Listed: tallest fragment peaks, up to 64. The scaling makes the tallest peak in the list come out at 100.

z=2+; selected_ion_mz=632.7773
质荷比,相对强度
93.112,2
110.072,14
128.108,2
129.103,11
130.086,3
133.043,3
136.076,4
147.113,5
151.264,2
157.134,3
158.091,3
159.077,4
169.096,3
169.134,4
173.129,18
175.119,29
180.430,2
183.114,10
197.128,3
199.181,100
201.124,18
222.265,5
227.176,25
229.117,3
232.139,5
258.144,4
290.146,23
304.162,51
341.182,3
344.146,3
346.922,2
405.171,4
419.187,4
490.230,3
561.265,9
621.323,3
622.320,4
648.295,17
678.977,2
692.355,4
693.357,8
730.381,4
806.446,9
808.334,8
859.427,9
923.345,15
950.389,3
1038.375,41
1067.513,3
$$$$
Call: LLDDC[Carbamidomethyl]SAADER [confident]
PTMs: carbamidomethylation on C5; Monoisotopic mass: 1263.5401 Da; Precursor mass error: -0.1 ppm; Explained intensity: 65%; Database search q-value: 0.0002; Source protein: J domain-containing protein (SMACR_01211, A0A8S8ZQ27); Location: 280-290; Taxon: Sordaria macrospora; Measured neutral mass: 1263.540 Da
Peak annotations:
y1+ 175.119
y2+ 304.162
y3+ 419.187
y4+ 490.230
y5+ 561.265
y6+ 648.295
y7+ 808.334
y8+ 923.345
y9+ 1038.375
b2+ 227.176
y1-NH3+ 158.091
a2+ 199.181
internal SA 159.077
internal LD-CO 201.124
internal LD 229.117
internal LDD 344.146
C(cam) immonium 133.043

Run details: organism=Sordaria macrospora. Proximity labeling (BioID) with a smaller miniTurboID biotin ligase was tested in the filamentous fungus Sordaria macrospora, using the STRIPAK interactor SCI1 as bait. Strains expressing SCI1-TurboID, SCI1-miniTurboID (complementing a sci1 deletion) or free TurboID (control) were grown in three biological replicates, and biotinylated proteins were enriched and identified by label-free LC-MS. Sample conditions: material: mycelium, biotin affinity-enriched proteins; medium: Biomalt maize medium. The protease here was trypsin. What were the spectra measured on? Q Exactive HF. Fragment m/z values are singly charged equivalents where a charge could be assigned, and as recorded otherwise.